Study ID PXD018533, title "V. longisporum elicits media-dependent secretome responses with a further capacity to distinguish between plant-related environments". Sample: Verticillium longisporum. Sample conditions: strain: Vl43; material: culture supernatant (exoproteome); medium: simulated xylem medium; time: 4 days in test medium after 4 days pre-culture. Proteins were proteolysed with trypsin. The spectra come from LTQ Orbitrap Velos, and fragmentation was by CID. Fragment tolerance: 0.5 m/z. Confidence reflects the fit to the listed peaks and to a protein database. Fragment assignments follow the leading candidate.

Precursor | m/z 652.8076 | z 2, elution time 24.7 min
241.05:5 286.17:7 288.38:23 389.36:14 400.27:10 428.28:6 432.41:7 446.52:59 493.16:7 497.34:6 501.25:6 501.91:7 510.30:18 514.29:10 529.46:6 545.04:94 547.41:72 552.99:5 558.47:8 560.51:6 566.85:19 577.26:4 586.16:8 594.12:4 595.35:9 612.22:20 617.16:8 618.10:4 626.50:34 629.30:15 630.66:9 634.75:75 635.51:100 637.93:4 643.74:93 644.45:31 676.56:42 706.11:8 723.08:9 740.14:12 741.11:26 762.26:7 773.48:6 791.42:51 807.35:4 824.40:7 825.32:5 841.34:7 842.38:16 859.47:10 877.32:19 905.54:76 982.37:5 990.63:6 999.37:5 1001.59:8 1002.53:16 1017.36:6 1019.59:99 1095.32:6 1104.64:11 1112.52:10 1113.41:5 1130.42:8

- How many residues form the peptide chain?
  Residues: 12.

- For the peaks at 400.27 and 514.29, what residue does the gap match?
  Peak-to-peak difference 114.02; matches asparagine (N), residue mass 114.04.

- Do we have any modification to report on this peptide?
  None.

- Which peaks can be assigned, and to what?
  {"288.38": "y2", "389.36": "y3", "446.52": "y4", "547.41": "y5", "676.56": "y6", "791.42": "y7", "905.54": "y8", "1019.59": "y9", "510.30": "y9++", "566.85": "y10++", "595.35": "y11++", "286.17": "b3", "400.27": "b4", "514.29": "b5", "629.30": "b6", "859.47": "b8", "428.28": "y4-H2O", "529.46": "y5-H2O", "773.48": "y7-H2O", "1001.59": "y9-H2O", "1002.53": "y9-NH3", "497.34": "b5-NH3", "841.34": "b8-H2O", "842.38": "b8-NH3", "1112.52": "b11-H2O", "643.74": "p-H2O++", "1113.41": "b11-H2O isotope"}

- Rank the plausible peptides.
  DGLNNDETGTLR
Conf.: 0.99
Runners-up: none found